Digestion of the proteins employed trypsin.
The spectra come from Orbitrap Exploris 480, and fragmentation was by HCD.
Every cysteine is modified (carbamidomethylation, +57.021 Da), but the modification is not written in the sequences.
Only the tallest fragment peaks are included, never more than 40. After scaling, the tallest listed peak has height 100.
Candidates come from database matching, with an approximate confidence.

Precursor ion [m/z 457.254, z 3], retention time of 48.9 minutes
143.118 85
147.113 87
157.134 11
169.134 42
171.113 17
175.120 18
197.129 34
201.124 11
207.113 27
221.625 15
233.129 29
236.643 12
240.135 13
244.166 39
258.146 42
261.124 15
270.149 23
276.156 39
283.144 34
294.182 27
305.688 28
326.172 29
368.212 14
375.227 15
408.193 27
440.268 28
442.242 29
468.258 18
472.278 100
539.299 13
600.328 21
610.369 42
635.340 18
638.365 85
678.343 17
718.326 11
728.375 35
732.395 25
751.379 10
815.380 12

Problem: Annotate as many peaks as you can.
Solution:
y1 +K	147.113
y2 +E	276.156
y3 +V	375.227
y4 +P	472.278
y4²⁺	236.643
y5 +Y	635.340
y6 +P	732.395
y10²⁺	600.328
b2 +AV	171.113
b4 +DR	442.242
b4²⁺	221.625
b5 +P	539.299
b5²⁺	270.149
b6 +V	638.365
b7²⁺ +P	368.212
a2	143.118
a3	258.146
a6	610.369
internal-PV-CO	169.134
internal-PV	197.129
internal-PY-CO	233.129
internal-PY	261.124
internal-PVP	294.182
internal-PVE	326.172
internal-VDRP	468.258

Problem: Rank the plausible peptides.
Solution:
1. AVDRPVPYPVEK: very strong, 99%

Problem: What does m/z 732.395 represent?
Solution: At m/z 732.395 the ion is y6, which denotes the last 6 residues (PYPVEK), charge 1+.

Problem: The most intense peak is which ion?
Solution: m/z 472.278 corresponds to y4, i.e. the last 4 residues (PVEK), charge 1+.